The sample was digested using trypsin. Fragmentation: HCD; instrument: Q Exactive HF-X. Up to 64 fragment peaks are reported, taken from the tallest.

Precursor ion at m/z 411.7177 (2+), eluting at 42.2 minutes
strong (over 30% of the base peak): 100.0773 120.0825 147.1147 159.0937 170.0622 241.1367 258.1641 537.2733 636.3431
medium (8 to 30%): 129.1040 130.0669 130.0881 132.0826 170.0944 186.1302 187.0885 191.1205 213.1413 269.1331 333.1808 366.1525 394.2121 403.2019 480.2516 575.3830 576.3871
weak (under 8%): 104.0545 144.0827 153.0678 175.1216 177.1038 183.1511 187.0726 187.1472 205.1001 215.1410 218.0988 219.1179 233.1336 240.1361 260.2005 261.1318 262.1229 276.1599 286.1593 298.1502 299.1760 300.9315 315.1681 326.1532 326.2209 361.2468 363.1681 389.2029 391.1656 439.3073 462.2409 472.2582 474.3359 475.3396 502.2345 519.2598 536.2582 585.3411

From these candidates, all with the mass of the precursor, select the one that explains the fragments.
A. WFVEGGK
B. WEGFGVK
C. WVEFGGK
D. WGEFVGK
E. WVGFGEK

Candidate E.

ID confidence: 0.99
Annotation: 120.0825 [F immonium]; 129.1040 [y1-H2O]; 130.0881 [y1-NH3]; 147.1147 [y1]; 159.0937 [W immonium]; 177.1038 [internal-GF-CO]; 187.0726 [internal-GE]; 205.1001 [internal-GF]; 258.1641 [a2]; 262.1229 [internal-GFG]; 276.1599 [y2]; 286.1593 [b2]; 315.1681 [y3-H2O]; 333.1808 [y3]; 391.1656 [internal-GFGE]; 403.2019 [precursor-NH3++]; 462.2409 [y4-H2O]; 480.2516 [y4]; 519.2598 [y5-H2O]; 537.2733 [y5]; 636.3431 [y6]